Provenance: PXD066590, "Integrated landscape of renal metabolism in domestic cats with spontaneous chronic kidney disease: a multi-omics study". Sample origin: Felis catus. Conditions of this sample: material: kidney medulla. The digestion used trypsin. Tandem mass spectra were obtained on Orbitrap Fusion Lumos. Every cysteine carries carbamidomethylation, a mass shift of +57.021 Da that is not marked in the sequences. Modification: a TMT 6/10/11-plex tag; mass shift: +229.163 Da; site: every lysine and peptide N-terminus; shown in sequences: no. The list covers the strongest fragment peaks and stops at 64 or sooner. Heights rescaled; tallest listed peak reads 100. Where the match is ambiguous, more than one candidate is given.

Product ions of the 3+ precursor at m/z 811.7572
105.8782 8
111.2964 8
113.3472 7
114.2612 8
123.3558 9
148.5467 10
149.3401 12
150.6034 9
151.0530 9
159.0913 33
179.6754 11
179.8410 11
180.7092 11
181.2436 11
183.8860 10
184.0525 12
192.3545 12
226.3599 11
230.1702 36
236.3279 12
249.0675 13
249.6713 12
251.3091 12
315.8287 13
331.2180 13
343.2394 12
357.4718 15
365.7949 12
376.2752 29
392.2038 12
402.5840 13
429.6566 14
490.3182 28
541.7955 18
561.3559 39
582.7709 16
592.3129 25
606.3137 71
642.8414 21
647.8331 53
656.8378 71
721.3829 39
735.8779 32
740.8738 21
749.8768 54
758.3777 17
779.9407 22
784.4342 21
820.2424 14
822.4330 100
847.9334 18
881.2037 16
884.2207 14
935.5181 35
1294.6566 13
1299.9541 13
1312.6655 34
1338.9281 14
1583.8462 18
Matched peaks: 376.2752 is y1 +K, 490.3182 is y2 +N, 561.3559 is y3 +A, 721.3829 is y4 +C, 822.4330 is y5 +T, 935.5181 is y6 +I, 740.8738 is y10++, 541.7955 is b8++, 606.3137 is b9++ +E, 1312.6655 is b10 +T, 656.8378 is b10++, 749.8768 is b11++ +W, 1294.6566 is b10-H2O, 647.8331 is b10-H2O++, 847.9334 is b13-H2O++, 159.0913 is imm. W, 230.1702 is intact tag
What it could be:
1. QRPASPSEETWITCANK | 99%
PTMs: only the fixed ones
Chemical formula: C99[13C]8H171N27[15N]2O33S
Precursor error: -1.1 ppm
Explained intensity: 55%
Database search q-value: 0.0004
Protein match: SRCR domain-containing protein (CD163, A0ABI7XY34)
Position in protein: 939-955
Neutral mass: 2432.250 Da
Order not shown by the fragments: Q1-S7